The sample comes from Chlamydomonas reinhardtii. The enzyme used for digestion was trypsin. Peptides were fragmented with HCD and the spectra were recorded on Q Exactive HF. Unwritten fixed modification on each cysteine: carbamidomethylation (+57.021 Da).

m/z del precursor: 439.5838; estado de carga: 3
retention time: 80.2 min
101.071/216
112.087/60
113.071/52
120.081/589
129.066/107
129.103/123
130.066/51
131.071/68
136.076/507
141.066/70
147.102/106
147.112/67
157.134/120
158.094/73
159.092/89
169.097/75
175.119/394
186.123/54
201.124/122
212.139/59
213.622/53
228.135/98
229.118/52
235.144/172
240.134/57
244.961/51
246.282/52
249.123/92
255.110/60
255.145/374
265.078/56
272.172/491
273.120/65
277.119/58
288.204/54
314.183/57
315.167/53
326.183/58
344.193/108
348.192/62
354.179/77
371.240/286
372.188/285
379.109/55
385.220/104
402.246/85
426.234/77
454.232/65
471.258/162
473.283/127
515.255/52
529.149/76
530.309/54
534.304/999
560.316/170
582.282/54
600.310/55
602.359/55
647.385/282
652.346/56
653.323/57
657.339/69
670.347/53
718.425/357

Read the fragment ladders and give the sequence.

The uncharged mass of the precursor at m/z 439.5838 (3+) is 1315.730 Da.

The y series goes from the C-terminus, and its starting value is water plus a proton (19.018):
y1 175.119: +156.101 = R
y2 272.172: +97.053 = P
y3 371.240: +99.068 = V
y4 534.304: +163.064 = Y
y5 647.385: +113.081 = L/I
y6 718.425: +71.040 = A
Last y ion to MH+: 598.31 = an unassigned stretch

Reading the b ions from the N-terminus, with a proton (1.007) as the start:
b? 372.188: +371.181 = an unassigned stretch
b? 471.258: +99.070 = V
b? 670.347: +199.089 = possibly A + Q (order not shown)

Given the precursor mass, the b ion at 471.258 and the y ion at 718.425 break bonds that are 128.06 apart: Q

Putting the steps together: <371.181>VQALYVPR. This is not a full sequence. Any L could be I.

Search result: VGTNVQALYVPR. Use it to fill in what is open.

Gap 371.181 -> VGTN (371.180)
Calculated mass 1315.725 Da; observed 1315.730 Da.

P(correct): 99%
Labelled peaks:
y4 534.304
Y immonium 136.076
y2 272.172
y1 175.119
y2-NH3 255.145
y6 718.425
y3 371.240
b4 372.188
y5 647.385
Q immonium 101.071
b5 471.258
y8^2 473.283
a2 129.103
a4 344.193
internal VQ 228.135
b4-H2O 354.179
y1-NH3 158.094
b5-NH3 454.232
internal GTN 273.120
internal ALY 348.192
R-NH3 immonium 112.087
internal GTN-H2O 255.110
b3-H2O 240.134
b7-NH3 653.323
b7-H2O 652.346
b6-NH3 582.282
y9^2 530.309
y3^2 186.123
b7 670.347
internal TNV 315.167